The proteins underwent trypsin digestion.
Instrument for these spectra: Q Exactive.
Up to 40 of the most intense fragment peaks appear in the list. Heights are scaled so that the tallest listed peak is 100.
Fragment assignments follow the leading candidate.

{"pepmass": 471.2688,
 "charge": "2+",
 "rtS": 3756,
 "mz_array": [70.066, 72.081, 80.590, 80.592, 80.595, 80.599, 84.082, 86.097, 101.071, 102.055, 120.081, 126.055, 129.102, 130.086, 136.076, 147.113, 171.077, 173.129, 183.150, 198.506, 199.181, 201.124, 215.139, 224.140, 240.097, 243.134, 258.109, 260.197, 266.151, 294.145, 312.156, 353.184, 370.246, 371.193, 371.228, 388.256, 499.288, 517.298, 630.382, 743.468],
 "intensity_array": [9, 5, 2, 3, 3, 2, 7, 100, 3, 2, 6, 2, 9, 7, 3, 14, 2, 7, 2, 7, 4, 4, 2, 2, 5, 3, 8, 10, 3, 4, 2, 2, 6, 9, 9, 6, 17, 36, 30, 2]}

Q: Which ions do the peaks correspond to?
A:
86.097 → imm L/I
517.298 → y4
630.382 → y5
499.288 → y4-H2O
147.113 → y1
260.197 → y2
129.102 → y1-H2O
371.193 → int(LEQ)
371.228 → y3-NH3
258.109 → int(EQ)
84.082 → imm K-NH3
173.129 → int(SL-CO)
130.086 → y1-NH3
388.256 → y3
370.246 → y3-H2O
240.097 → int(EQ-H2O)
201.124 → int(SL)
294.145 → b3-H2O
243.134 → int(LE)
101.071 → imm Q
312.156 → b3
171.077 → a2
353.184 → int(LEQ-H2O)
102.055 → imm E
743.468 → y6
215.139 → int(LE-CO)

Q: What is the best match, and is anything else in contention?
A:
1. [-17.0265]-QSLLEQLK - high, 99%

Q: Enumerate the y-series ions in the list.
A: y1, y2, y3, y4, y5 and y6.

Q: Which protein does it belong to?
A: Uncharacterized protein (FUT82_10905, A0A0B7GVF9, Treponema phagedenis), residues 238 to 245.

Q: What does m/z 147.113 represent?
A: m/z 147.113 is assigned as y1, that is, the last residue (K), charge 1+.